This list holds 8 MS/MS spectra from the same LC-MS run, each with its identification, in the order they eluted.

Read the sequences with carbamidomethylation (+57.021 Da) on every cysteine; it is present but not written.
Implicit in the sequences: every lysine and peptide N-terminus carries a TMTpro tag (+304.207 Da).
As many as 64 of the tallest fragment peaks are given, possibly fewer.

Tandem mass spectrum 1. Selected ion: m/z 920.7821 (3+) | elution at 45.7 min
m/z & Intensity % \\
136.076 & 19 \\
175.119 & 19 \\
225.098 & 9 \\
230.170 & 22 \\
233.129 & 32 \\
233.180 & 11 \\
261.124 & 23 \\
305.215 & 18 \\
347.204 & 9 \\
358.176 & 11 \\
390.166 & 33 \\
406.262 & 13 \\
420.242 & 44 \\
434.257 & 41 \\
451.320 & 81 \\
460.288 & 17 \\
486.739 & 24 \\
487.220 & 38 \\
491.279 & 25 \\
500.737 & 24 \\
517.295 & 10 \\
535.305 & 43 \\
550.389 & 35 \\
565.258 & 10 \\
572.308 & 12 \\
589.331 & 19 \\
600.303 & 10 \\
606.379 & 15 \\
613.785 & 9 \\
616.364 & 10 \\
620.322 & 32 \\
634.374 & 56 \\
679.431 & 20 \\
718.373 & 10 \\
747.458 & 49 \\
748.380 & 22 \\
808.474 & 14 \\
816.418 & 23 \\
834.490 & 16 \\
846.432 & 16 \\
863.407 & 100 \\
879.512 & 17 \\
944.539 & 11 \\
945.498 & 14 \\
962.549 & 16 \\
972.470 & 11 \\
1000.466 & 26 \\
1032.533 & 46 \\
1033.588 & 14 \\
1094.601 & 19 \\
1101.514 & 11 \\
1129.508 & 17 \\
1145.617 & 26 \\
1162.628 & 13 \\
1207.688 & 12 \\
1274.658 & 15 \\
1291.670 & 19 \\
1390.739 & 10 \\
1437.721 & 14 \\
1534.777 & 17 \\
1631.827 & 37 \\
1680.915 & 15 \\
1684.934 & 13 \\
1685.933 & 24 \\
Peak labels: 136.076 -> imm. Y, 175.119 -> y1, 233.129 -> int(PY-CO), 261.124 -> int(PY), 305.215 -> intact tag, 347.204 -> y3, 358.176 -> int(PPY), 390.166 -> int(PYE), 420.242 -> b1, 460.288 -> y4, 487.220 -> int(EPPY), 491.279 -> b2, 500.737 -> b6++, 565.258 -> b7++, 572.308 -> y5-NH3, 589.331 -> y5, 600.303 -> int(PPYEI), 613.785 -> b8++, 620.322 -> b3, 718.373 -> y6, 748.380 -> b4, 816.418 -> y14++, 846.432 -> y7, 863.407 -> b5, 945.498 -> y8, 972.470 -> a6, 1000.466 -> b6, 1032.533 -> y9, 1101.514 -> a7, 1129.508 -> b7, 1145.617 -> y10, 1274.658 -> y11, 1437.721 -> y12, 1534.777 -> y13, 1631.827 -> y14
Sequence: DAEQDHEPPYEISVQEEITAR
Match probability: 0.99
Chemical formula: C112[13C]7H183N29[15N]2O44; Calculated monoisotopic mass: 2759.3211 Da; Source protein: 4'-phosphopantetheine phosphatase (Pank4, Q923S8)
Another precursor seems to contribute: ETVLSQAEEVK [z=2] - 451.320 -> y1, 535.305 -> b2, 550.389 -> y2, 634.374 -> b3, 679.431 -> y3, 747.458 -> b4, 808.474 -> y4, 834.490 -> b5, 879.512 -> y5, 962.549 -> b6, 1033.588 -> b7, 1094.601 -> y7, 1162.628 -> b8, 1207.688 -> y8, 1291.670 -> b9, 1390.739 -> b10

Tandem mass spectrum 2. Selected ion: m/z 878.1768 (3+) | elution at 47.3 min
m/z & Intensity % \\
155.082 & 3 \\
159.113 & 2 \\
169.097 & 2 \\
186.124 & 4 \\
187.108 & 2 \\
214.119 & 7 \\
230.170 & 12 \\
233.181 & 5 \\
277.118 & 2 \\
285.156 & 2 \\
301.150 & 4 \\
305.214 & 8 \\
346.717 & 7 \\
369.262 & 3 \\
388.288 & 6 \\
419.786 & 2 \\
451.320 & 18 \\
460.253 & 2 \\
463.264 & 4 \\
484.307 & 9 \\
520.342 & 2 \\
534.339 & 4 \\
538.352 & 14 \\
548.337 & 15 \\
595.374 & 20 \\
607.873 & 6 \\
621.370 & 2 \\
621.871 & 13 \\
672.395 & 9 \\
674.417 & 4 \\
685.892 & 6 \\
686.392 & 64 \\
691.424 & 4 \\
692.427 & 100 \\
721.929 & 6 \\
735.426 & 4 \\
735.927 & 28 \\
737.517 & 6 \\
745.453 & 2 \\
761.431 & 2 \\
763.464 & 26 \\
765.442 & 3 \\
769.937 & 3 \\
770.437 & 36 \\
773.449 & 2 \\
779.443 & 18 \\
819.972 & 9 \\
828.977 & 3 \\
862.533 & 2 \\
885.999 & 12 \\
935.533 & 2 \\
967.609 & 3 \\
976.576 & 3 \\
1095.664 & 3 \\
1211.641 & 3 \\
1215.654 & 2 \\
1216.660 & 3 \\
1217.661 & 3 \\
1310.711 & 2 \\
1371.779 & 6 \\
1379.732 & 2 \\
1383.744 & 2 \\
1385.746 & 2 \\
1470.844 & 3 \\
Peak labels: 155.082 -> int(PG), 159.113 -> int(VS-CO), 169.097 -> int(AP), 186.124 -> int(VN-CO), 187.108 -> int(VS), 214.119 -> int(VN), 277.118 -> int(FE), 285.156 -> int(NVA), 301.150 -> int(SVN), 305.214 -> intact tag, 346.717 -> y4++, 369.262 -> b1++, 419.786 -> b2++, 451.320 -> y1, 484.307 -> b3++, 520.342 -> y2-H2O, 538.352 -> y2, 548.337 -> b4++, 595.374 -> y3, 621.871 -> b5++, 674.417 -> y4-H2O, 686.392 -> b6++, 692.427 -> y4, 735.927 -> b7++, 737.517 -> b1, 745.453 -> y5-H2O, 763.464 -> y5, 770.437 -> b8-H2O++, 779.443 -> b8++, 819.972 -> b9-H2O++, 828.977 -> b9++, 862.533 -> y6, 885.999 -> b10++, 935.533 -> b11++, 967.609 -> b3, 976.576 -> y7, 1095.664 -> b4, 1371.779 -> b6, 1470.844 -> b7
Sequence: KTEQFEVSVNVAPGSK
Match probability: 0.99
Chemical formula: C99[13C]21H197N23[15N]6O35; Calculated monoisotopic mass: 2631.5054 Da; Source protein: Inter alpha-trypsin inhibitor, heavy chain 4 (Itih4, F7EYF5)

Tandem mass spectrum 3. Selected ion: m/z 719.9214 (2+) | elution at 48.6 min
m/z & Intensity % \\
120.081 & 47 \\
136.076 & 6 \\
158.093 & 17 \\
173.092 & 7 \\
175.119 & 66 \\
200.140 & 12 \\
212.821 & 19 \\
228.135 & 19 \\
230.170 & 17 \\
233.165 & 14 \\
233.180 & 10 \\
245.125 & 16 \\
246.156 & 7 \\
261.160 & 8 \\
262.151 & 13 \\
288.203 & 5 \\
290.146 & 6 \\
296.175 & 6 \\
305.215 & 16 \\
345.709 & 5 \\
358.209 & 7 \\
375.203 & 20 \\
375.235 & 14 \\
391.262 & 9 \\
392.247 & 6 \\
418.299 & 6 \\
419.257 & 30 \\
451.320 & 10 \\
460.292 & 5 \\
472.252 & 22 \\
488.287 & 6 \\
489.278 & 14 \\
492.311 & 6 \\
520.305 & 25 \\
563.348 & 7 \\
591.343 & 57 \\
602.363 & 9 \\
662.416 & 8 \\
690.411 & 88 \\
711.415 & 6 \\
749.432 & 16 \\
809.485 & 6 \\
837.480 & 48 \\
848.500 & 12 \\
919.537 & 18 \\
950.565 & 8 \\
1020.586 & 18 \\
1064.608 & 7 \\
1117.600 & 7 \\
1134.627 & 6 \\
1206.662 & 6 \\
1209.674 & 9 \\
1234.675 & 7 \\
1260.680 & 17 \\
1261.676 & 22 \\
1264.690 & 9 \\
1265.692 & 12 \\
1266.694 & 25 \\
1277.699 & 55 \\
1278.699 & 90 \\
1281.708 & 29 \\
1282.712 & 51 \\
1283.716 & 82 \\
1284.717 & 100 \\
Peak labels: 120.081 -> imm. F, 158.093 -> y1-NH3, 173.092 -> int(TA), 175.119 -> y1, 200.140 -> int(IN-CO), 228.135 -> int(IN), 233.165 -> int(FI-CO), 245.125 -> y2-NH3, 261.160 -> int(FI), 262.151 -> y2, 305.215 -> intact tag, 358.209 -> y3-NH3, 375.203 -> int(FIN), 375.235 -> y3, 391.262 -> a1, 419.257 -> b1, 472.252 -> y4-NH3, 488.287 -> int(FINI), 489.278 -> y4, 492.311 -> a2, 520.305 -> b2, 563.348 -> a3, 591.343 -> b3, 602.363 -> y5, 662.416 -> a4, 690.411 -> b4, 711.415 -> precursor-NH3++, 749.432 -> y6, 809.485 -> a5, 837.480 -> b5, 848.500 -> y7, 919.537 -> y8, 950.565 -> b6, 1020.586 -> y9, 1064.608 -> b7
Sequence: NTAVFINISR
Match probability: 0.99
Chemical formula: C58[13C]7H108N16[15N]2O18; Calculated monoisotopic mass: 1437.8265 Da; Source protein: Glyoxylate reductase/hydroxypyruvate reductase (Grhpr, A0A8J8XIM5)

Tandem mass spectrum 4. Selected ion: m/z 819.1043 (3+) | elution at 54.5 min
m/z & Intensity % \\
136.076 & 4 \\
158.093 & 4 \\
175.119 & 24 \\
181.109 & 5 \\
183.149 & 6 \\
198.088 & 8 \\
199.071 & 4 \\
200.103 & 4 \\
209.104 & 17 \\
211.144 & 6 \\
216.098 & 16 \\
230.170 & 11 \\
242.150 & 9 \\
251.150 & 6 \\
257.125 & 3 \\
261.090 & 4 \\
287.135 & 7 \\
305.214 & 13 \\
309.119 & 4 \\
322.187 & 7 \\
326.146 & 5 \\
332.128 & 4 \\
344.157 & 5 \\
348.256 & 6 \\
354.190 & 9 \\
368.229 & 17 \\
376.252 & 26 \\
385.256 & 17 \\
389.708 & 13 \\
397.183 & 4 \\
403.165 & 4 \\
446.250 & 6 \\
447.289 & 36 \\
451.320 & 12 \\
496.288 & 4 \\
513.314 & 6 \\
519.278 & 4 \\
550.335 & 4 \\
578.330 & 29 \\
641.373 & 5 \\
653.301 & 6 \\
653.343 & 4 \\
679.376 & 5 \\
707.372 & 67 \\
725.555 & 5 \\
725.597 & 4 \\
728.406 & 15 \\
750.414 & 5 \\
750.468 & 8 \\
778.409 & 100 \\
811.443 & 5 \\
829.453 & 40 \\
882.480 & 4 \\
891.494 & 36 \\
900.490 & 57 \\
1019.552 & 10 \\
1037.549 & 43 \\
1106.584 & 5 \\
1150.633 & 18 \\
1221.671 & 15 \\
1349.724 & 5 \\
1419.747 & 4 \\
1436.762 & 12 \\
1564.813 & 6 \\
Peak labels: 158.093 -> y1-NH3, 175.119 -> y1, 181.109 -> int(HA-CO), 183.149 -> int(PL-CO), 198.088 -> int(QS-H2O), 200.103 -> int(QA), 209.104 -> int(HA), 211.144 -> int(PL), 216.098 -> int(QS), 242.150 -> int(LQ), 251.150 -> int(LH), 257.125 -> int(QQ), 261.090 -> int(ME), 287.135 -> int(SQA), 305.214 -> intact tag, 322.187 -> int(ALH), 326.146 -> int(QSQ-H2O), 332.128 -> int(AME), 344.157 -> int(QSQ), 348.256 -> a1, 368.229 -> y3-NH3, 376.252 -> b1, 385.256 -> y3, 397.183 -> int(HATS), 403.165 -> int(AMEA), 447.289 -> b2, 496.288 -> y4-NH3, 513.314 -> y4, 519.278 -> y9++, 550.335 -> a3, 578.330 -> b3, 641.373 -> y5, 679.376 -> a4, 707.372 -> b4, 728.406 -> y6, 750.414 -> a5, 778.409 -> b5, 811.443 -> y7-H2O, 829.453 -> y7, 882.480 -> y8-H2O, 891.494 -> b6, 900.490 -> y8, 1019.552 -> b7, 1037.549 -> y9, 1106.584 -> b8, 1150.633 -> y10, 1221.671 -> y11, 1349.724 -> y12, 1419.747 -> y13-NH3, 1436.762 -> y13, 1564.813 -> y14
Sequence: AAMEALQSQALHATSQQPLR
Match probability: 0.99
Chemical formula: C98[13C]7H176N30[15N]2O33S; Calculated monoisotopic mass: 2454.2974 Da; Source protein: Septin-8 (Septin8, B0BNF1)

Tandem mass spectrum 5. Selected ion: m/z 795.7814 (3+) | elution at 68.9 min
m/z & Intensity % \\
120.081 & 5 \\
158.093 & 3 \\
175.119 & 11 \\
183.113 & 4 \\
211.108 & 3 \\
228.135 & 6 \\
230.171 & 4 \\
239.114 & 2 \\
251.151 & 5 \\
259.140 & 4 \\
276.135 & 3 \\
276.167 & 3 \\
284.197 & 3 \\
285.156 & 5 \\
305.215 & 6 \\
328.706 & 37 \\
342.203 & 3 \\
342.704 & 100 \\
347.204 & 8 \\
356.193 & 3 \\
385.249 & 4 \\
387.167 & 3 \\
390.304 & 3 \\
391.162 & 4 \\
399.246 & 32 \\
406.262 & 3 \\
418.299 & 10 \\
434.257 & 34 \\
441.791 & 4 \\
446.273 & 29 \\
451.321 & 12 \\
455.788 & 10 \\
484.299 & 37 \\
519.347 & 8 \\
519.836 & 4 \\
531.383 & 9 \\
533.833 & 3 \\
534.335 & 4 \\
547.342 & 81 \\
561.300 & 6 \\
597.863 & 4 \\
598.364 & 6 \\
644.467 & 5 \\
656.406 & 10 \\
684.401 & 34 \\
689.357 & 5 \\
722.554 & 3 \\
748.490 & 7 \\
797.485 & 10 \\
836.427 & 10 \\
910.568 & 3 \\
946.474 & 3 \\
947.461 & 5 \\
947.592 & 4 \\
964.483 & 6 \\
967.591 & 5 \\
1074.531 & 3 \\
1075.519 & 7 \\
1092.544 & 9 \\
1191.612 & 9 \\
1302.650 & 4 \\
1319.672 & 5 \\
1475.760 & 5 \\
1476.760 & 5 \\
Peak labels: 120.081 -> imm. F, 158.093 -> y1-NH3, 175.119 -> y1, 228.135 -> int(VQ), 251.151 -> int(LH), 259.140 -> y2-NH3, 276.135 -> int(QF), 276.167 -> y2, 284.197 -> int(LLG), 285.156 -> int(GVQ), 305.215 -> intact tag, 342.704 -> b3++, 347.204 -> y3, 356.193 -> int(QVQ), 391.162 -> int(FQD), 399.246 -> b4++, 406.262 -> a1, 434.257 -> b1, 446.273 -> y4, 455.788 -> b5++, 484.299 -> b6++, 519.347 -> a2, 533.833 -> b7++, 534.335 -> b7++ 13C, 547.342 -> b2, 561.300 -> y5, 597.863 -> b8++, 598.364 -> b8++ 13C, 656.406 -> a3, 684.401 -> b3, 689.357 -> y6, 797.485 -> b4, 836.427 -> y7, 910.568 -> b5, 946.474 -> y8-H2O, 947.461 -> y8-NH3, 964.483 -> y8, 967.591 -> b6, 1074.531 -> y9-H2O, 1075.519 -> y9-NH3, 1092.544 -> y9, 1191.612 -> y10, 1302.650 -> y11-NH3, 1319.672 -> y11, 1475.760 -> y13, 1476.760 -> y13 13C
Sequence: ELHLLGVQVQQFQDVATR
Match probability: 0.99
Chemical formula: C100[13C]7H174N28[15N]2O31; Calculated monoisotopic mass: 2384.3137 Da

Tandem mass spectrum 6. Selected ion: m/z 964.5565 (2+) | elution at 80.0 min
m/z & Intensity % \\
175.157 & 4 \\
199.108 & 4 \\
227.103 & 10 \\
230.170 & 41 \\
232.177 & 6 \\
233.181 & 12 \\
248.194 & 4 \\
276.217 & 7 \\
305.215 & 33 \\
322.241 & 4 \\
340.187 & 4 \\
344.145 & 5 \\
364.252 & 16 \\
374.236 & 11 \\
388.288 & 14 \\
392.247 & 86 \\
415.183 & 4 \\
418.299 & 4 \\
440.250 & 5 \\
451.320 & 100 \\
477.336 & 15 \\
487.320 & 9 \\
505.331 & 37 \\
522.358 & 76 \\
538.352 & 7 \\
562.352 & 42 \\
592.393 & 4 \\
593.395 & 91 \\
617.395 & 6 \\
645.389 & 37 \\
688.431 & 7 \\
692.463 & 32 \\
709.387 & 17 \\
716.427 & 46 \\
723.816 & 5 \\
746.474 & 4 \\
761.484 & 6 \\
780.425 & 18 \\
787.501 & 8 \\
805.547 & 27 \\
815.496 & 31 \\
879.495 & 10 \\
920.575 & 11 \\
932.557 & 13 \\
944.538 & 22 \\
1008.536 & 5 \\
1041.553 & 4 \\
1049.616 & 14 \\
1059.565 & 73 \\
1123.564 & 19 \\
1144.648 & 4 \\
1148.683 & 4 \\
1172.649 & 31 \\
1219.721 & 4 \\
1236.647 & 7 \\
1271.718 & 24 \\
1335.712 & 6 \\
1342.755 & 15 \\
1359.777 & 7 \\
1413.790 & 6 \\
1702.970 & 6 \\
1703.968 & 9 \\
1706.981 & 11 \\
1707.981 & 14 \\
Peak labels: 305.215 -> intact tag, 344.145 -> int(VED), 364.252 -> a1, 392.247 -> b1, 415.183 -> int(AVED), 451.320 -> y1, 477.336 -> a2, 487.320 -> b2-H2O, 505.331 -> b2, 522.358 -> y2, 562.352 -> b3, 593.395 -> y3, 645.389 -> b4-CH4SO, 692.463 -> y4, 709.387 -> b4, 716.427 -> b5-CH4SO, 780.425 -> b5, 805.547 -> y5, 815.496 -> b6-CH4SO, 879.495 -> b6, 920.575 -> y6, 932.557 -> precursor-CH4SO++, 944.538 -> b7-CH4SO, 1008.536 -> b7, 1049.616 -> y7, 1059.565 -> b8-CH4SO, 1123.564 -> b8, 1148.683 -> y8, 1172.649 -> b9-CH4SO, 1219.721 -> y9, 1236.647 -> b9, 1271.718 -> b10-CH4SO, 1335.712 -> b10, 1342.755 -> b11-CH4SO, 1359.777 -> y11-CH4SO, 1413.790 -> b12-CH4SO
Sequence: SLGM[Oxidation]AVEDLVAAK
Match probability: 0.99
Chemical formula: C72[13C]14H148N16[15N]4O26S; Calculated monoisotopic mass: 1927.0945 Da; Source protein: Ketimine reductase mu-crystallin (Crym, Q9QYU4)

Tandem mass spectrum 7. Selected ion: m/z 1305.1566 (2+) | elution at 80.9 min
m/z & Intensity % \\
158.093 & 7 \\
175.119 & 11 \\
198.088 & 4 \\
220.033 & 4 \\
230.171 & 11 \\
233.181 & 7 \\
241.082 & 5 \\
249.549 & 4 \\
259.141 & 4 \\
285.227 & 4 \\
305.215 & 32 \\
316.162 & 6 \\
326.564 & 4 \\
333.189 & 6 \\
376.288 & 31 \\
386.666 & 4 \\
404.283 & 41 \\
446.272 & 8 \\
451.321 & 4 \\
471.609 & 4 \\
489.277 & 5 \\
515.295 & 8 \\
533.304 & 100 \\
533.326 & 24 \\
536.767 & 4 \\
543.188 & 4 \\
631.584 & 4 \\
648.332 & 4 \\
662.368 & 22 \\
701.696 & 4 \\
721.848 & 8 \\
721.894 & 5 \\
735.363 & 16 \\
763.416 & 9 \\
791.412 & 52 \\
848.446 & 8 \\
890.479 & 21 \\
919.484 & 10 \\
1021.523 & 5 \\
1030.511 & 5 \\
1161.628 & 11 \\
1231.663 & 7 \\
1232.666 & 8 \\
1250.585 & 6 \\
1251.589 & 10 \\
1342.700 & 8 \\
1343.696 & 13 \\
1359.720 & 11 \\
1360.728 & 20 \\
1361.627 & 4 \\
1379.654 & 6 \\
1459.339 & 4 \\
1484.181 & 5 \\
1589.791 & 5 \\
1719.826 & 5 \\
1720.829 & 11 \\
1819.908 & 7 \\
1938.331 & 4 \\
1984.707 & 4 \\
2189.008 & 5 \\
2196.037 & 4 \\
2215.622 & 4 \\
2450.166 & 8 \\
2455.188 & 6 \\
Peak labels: 158.093 -> y1-NH3, 175.119 -> y1, 259.141 -> y2-NH3, 305.215 -> intact tag, 316.162 -> y3-NH3, 333.189 -> y3, 376.288 -> a1, 404.283 -> b1, 446.272 -> y4, 515.295 -> y5-H2O, 533.304 -> y5, 533.326 -> b2, 648.332 -> y6, 662.368 -> b3, 735.363 -> y7, 763.416 -> a4, 791.412 -> b4, 848.446 -> y8, 890.479 -> b5, 919.484 -> y9, 1021.523 -> b6, 1030.511 -> y10-NH3, 1231.663 -> y12, 1232.666 -> y12 13C, 1250.585 -> b8, 1251.589 -> b8 13C, 1342.700 -> y13-NH3, 1359.720 -> y13, 1361.627 -> b9-NH3, 1719.826 -> y16, 1720.829 -> y16 13C, 2189.008 -> y20-NH3
Sequence: VEEEVMNDQALQALSDSLGTR
Match probability: 0.99
Chemical formula: C102[13C]7H182N28[15N]2O41S; Calculated monoisotopic mass: 2608.2975 Da; Source protein: Calpastatin (Cast, P27321)

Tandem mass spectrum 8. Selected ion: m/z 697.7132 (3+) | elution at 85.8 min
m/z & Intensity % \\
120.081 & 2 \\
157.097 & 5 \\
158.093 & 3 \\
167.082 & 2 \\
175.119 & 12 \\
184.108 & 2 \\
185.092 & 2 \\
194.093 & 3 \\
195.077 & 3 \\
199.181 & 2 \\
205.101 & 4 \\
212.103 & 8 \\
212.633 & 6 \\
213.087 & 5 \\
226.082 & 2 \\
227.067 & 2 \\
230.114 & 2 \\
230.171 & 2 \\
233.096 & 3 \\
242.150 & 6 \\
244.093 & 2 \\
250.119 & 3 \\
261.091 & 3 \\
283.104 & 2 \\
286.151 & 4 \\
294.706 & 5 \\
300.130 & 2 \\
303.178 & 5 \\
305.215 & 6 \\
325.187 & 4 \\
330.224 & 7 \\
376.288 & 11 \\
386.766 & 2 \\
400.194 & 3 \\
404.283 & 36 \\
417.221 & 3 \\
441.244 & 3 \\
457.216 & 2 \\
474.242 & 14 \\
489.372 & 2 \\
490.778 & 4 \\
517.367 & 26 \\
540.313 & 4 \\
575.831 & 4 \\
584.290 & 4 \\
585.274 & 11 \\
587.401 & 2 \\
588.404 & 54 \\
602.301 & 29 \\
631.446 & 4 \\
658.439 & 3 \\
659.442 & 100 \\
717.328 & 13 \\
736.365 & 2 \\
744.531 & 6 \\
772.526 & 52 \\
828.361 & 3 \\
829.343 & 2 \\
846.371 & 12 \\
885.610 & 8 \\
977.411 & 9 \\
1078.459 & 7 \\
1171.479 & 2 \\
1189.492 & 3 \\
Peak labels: 158.093 -> y1-NH3, 175.119 -> y1, 205.101 -> int(TM-CO), 212.103 -> int(QT-H2O), 230.114 -> int(QT), 233.096 -> int(TM), 242.150 -> int(LQ), 244.093 -> int(DQ), 261.091 -> int(ME), 286.151 -> y2-NH3, 300.130 -> int(QGN), 303.178 -> y2, 305.215 -> intact tag, 376.288 -> a1, 400.194 -> y3-NH3, 404.283 -> b1, 417.221 -> y3, 457.216 -> y4-NH3, 474.242 -> y4, 489.372 -> a2, 517.367 -> b2, 585.274 -> y5-NH3, 588.404 -> b3, 602.301 -> y5, 631.446 -> a4, 659.442 -> b4, 717.328 -> y6, 744.531 -> a5, 772.526 -> b5, 828.361 -> y7-H2O, 829.343 -> y7-NH3, 846.371 -> y7, 885.610 -> b6, 977.411 -> y8, 1078.459 -> y9, 1189.492 -> y10-NH3
Sequence: VIAALLQTMEDQGNQR
Match probability: 0.99
Chemical formula: C82[13C]7H152N24[15N]2O29S; Calculated monoisotopic mass: 2090.1115 Da

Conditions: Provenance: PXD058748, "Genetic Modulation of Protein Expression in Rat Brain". Origin (species): Rattus norvegicus. The sample: material: whole brain. Cleavage enzyme: trypsin. Spectra were recorded on Orbitrap Fusion using HCD fragmentation.